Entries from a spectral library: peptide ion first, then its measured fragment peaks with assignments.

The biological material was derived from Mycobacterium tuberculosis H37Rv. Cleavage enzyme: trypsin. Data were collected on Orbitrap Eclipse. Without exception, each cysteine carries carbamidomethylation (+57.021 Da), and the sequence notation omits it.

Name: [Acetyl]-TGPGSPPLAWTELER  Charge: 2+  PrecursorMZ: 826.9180
116.363 | 3;
119.049 | 15;
120.081 | 10;
127.086 | 7 = int(GP-CO);
129.102 | 3;
134.625 | 4;
136.076 | 5;
141.102 | 3;
155.082 | 4 = int(GP);
175.119 | 10 = y1;
181.661 | 9;
187.832 | 3;
212.103 | 7 = int(GPG);
213.088 | 5;
214.119 | 9;
217.122 | 5;
224.098 | 8;
226.119 | 12;
242.113 | 9 = int(PGS);
254.115 | 5;
271.140 | 10;
281.124 | 9;
286.168 | 7;
298.142 | 5 = b3;
299.136 | 10 = int(GPGS);
308.199 | 5 = int(PPL);
316.747 | 4;
317.146 | 4;
330.192 | 52;
334.147 | 4;
352.162 | 5;
355.161 | 5 = b4;
379.236 | 6 = int(PPLA);
396.191 | 5;
397.183 | 5;
406.173 | 7;
414.197 | 7;
424.181 | 5 = b5-H2O;
457.255 | 12;
557.801 | 8 = y9++;
606.327 | 80 = y10++;
645.243 | 5;
647.337 | 9 = y5;
660.359 | 5;
679.328 | 9;
809.398 | 5;
818.425 | 6;
833.416 | 18 = y6;
873.419 | 5;
874.452 | 8;
875.454 | 8;
886.873 | 5;
904.450 | 15 = y7;
1017.547 | 11 = y8;
1045.541 | 6;
1114.587 | 26 = y9;
1193.619 | 5 = y10-H2O;
1194.615 | 6 = y10-NH3;
1200.559 | 6;
1201.563 | 6;
1211.644 | 100 = y10;
1254.690 | 6;
1255.673 | 8;
1299.687 | 5
Est. probability: 99%

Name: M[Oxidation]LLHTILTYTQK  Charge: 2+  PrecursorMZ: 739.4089
110.071 | 21 = immonium H;
120.081 | 12;
129.102 | 30 = y1-H2O;
130.086 | 8 = y1-NH3;
136.076 | 34 = immonium Y;
143.118 | 8;
147.113 | 12 = y1;
155.081 | 8;
169.097 | 9;
169.133 | 11;
173.128 | 21;
175.119 | 25;
181.658 | 12;
183.150 | 11;
187.144 | 9;
195.087 | 13;
197.128 | 9 = b2-CH4SO;
199.180 | 10;
201.123 | 13;
215.139 | 10;
226.118 | 14;
227.176 | 8;
233.132 | 21 = a2;
257.161 | 8 = y2-H2O;
258.145 | 12 = y2-NH3;
261.127 | 15 = b2;
270.145 | 15;
288.153 | 9;
298.140 | 8;
314.137 | 32;
330.192 | 28;
374.212 | 16 = b3;
376.221 | 12 = y3;
405.215 | 8;
433.211 | 13;
465.282 | 10 = int(LLHT);
482.310 | 10;
511.269 | 10 = b4;
543.805 | 9 = y9-H2O++;
544.303 | 11 = y9-H2O++ iso1;
548.320 | 9 = b5-CH4SO;
552.806 | 8 = y9++;
640.331 | 10 = y5;
657.405 | 14;
707.401 | 15;
730.409 | 14 = prec-H2O++;
753.414 | 9 = y6;
755.441 | 8;
756.453 | 11;
770.492 | 13;
838.485 | 10 = b7;
878.479 | 13;
914.511 | 100;
921.521 | 13 = b8-H2O;
939.531 | 8 = b8;
965.570 | 14;
966.578 | 21;
967.557 | 24;
1007.522 | 9;
1027.588 | 8;
1049.572 | 8;
1080.621 | 12;
1104.604 | 18 = y9;
1145.633 | 49
Est. probability: 99%

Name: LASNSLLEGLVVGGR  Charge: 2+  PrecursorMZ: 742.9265
110.071 | 22;
120.081 | 46;
129.102 | 28;
130.065 | 17;
136.076 | 44;
141.102 | 20;
157.133 | 23 = a2;
158.093 | 16 = y1-NH3;
159.077 | 11;
159.092 | 35;
169.097 | 23;
169.134 | 10;
170.060 | 14;
175.119 | 44 = y1;
181.649 | 24;
181.670 | 32;
183.113 | 14;
183.149 | 16;
185.128 | 19 = b2;
187.088 | 13;
187.107 | 13;
200.143 | 20;
202.082 | 17;
204.133 | 20;
215.102 | 10;
233.129 | 48;
255.149 | 48;
261.124 | 20;
272.176 | 84;
283.142 | 14;
289.161 | 24 = y3;
300.171 | 34;
301.179 | 11;
315.164 | 15 = int(NSL);
326.187 | 10;
328.189 | 23;
330.191 | 48;
371.208 | 18 = y4-NH3;
385.170 | 11;
388.232 | 16 = y4;
410.208 | 12;
487.300 | 20 = y5;
496.249 | 10;
519.256 | 16;
520.253 | 14;
643.287 | 10;
645.885 | 10;
657.406 | 61 = y7;
685.364 | 21;
748.367 | 12;
765.373 | 14;
766.376 | 16;
782.375 | 10;
786.449 | 75 = y8;
867.447 | 22 = b9-H2O;
899.533 | 100 = y9;
908.507 | 11;
927.553 | 10;
1012.613 | 34 = y10;
1099.646 | 32 = y11;
1101.525 | 13;
1213.686 | 13 = y12;
1289.753 | 11;
1300.717 | 27 = y13
Est. probability: 99%

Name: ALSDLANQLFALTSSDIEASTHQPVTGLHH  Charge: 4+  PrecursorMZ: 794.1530
110.072 | 39 = immonium H;
120.081 | 59 = immonium F;
156.077 | 54 = y1;
157.134 | 83 = a2;
185.129 | 33 = b2;
201.124 | 15 = int(LS);
215.140 | 10 = int(LT);
243.110 | 15 = int(NQ);
275.126 | 30 = y2-H2O;
293.137 | 21 = y2;
316.152 | 19 = int(LSD);
356.195 | 10 = int(NQL);
387.190 | 29 = b4;
391.148 | 10 = int(TSSD);
427.233 | 12 = int(LANQ);
463.243 | 15 = y4;
472.277 | 10 = a5;
500.272 | 18 = b5;
537.287 | 10;
564.293 | 28 = y5;
571.309 | 12 = b6;
605.341 | 16 = int(PVTGLH);
629.298 | 10;
642.830 | 11 = y12++;
643.328 | 11 = y12++ iso1;
654.285 | 10;
707.348 | 20 = y13++;
716.369 | 11;
742.385 | 23;
760.412 | 100 = y7;
763.891 | 17 = y14++;
764.394 | 18 = y14++ iso1;
787.392 | 12;
796.390 | 21 = b8-NH3;
813.411 | 41 = b8;
821.407 | 18 = y15++;
864.920 | 29 = y16++;
870.461 | 11 = y8-H2O;
871.446 | 29 = y8-NH3;
888.466 | 14 = y8;
890.447 | 10;
891.445 | 10;
900.437 | 12;
908.443 | 44 = y17++;
908.938 | 53 = y17++ iso1;
926.493 | 40 = b9;
941.450 | 10;
958.959 | 51 = y18++;
1007.001 | 10;
1015.501 | 23 = y19++;
1025.528 | 20 = y9;
1042.518 | 12 = y20-NH3++;
1051.020 | 22 = y20++;
1056.496 | 15;
1062.510 | 12;
1073.564 | 15 = b10;
1124.552 | 15 = y21++;
1126.578 | 18 = y10;
1127.578 | 19 = b11-NH3;
1144.597 | 20 = b11;
1157.509 | 11;
1213.604 | 20 = y11;
1284.646 | 16 = y12;
1413.684 | 10 = y13
Est. probability: 99%

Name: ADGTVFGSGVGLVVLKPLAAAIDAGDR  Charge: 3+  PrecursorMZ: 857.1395
120.081 | 5 = immonium F;
129.102 | 11;
141.066 | 3;
159.076 | 5 = a2;
175.119 | 8 = y1;
181.666 | 4;
183.149 | 3;
187.071 | 6 = b2;
240.134 | 8;
242.187 | 4 = int(LK);
244.093 | 6 = b3;
256.093 | 7 = int(DGT-H2O);
270.181 | 6 = int(VGL);
274.105 | 4 = int(DGT);
299.136 | 8;
300.120 | 4;
309.120 | 12;
317.146 | 3 = a4;
327.130 | 26 = b4-H2O;
330.188 | 4;
345.141 | 12 = b4;
355.163 | 6;
369.250 | 4 = int(VGLV);
381.178 | 6;
398.205 | 5;
416.215 | 6 = a5;
418.206 | 23 = y4;
420.222 | 4;
426.199 | 13 = b5-H2O;
444.212 | 4 = b5;
448.218 | 3;
453.246 | 4;
552.315 | 5;
570.324 | 4;
573.271 | 3 = b6-H2O;
590.331 | 3 = y12-H2O++;
599.333 | 4 = y12++;
600.316 | 4;
618.324 | 3;
651.382 | 3;
669.390 | 3;
699.380 | 5;
717.374 | 6;
788.392 | 6 = y8;
798.443 | 4;
816.463 | 4;
839.998 | 5 = y17++;
840.496 | 6 = y17++ iso1;
859.427 | 7 = y9;
918.040 | 5 = y19++;
961.563 | 4 = y20++;
962.057 | 5 = y20++ iso1;
972.514 | 5 = y10;
990.067 | 19 = y21++;
990.570 | 26 = y21++ iso1;
1007.556 | 5;
1063.602 | 24 = y22++;
1064.104 | 38 = y22++ iso1;
1069.563 | 100 = y11;
1113.137 | 7 = y23++;
1197.657 | 24 = y12;
1310.743 | 21 = y13;
1409.810 | 16 = y14;
1508.882 | 5 = y15
Est. probability: 99%